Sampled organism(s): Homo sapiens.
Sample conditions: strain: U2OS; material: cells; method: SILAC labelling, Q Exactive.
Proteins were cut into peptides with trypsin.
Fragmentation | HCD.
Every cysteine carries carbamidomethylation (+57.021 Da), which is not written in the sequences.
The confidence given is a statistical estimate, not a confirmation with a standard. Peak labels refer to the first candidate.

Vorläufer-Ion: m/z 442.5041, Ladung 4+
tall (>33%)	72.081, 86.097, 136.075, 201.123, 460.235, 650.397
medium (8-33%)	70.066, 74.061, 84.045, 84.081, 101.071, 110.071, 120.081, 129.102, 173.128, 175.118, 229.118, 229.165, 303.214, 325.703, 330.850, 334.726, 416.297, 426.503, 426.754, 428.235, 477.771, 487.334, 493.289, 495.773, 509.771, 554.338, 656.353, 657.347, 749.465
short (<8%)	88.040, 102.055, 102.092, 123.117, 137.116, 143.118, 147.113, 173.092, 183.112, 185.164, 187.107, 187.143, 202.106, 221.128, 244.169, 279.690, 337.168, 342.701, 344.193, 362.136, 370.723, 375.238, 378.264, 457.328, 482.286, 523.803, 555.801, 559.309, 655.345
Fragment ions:
175.118	y1 +R
303.214	y2 +K
416.297	y3 +L
487.334	y4 +A
244.169	y4^2
650.397	y5 +Y
325.703	y5^2
749.465	y6 +V
375.238	y6^2
482.286	y8^2 +DV
555.801	y9^2 +M(+15.99)
428.235	y11^3 +TA
460.235	b8^2
509.771	b9^2 +V
559.309	b10^2 +V
523.803	y9-64^2
426.503	prec-64^4
173.092	internal TA
173.128	internal TV-28
183.112	internal TV-18
201.123	internal TV
362.136	internal M(+15.99)DV
72.081	imm(V)
74.061	imm(T)
84.081	imm(K-17)
86.097	imm(L/I)
88.040	imm(D)
136.075	imm(Y)
426.754	prec-64^4 M+1
Peptide matches:
* RKTVTAM(+15.99)DVVYALKR (confidence 99%)
Modified residues: oxidation on M7
Formula: C77H135N23O22S
Calculated monoisotopic mass: 1765.9873 Da
Mass error: +0.0 ppm
Explained intensity: 66%
Bonds covered: 10 of 14
Protein: Histone H4 (H4C1, P62805)
Residues: 79-93
Neutral mass: 1765.987 Da
Residues whose order the peaks leave open: R1-V4, T5-A6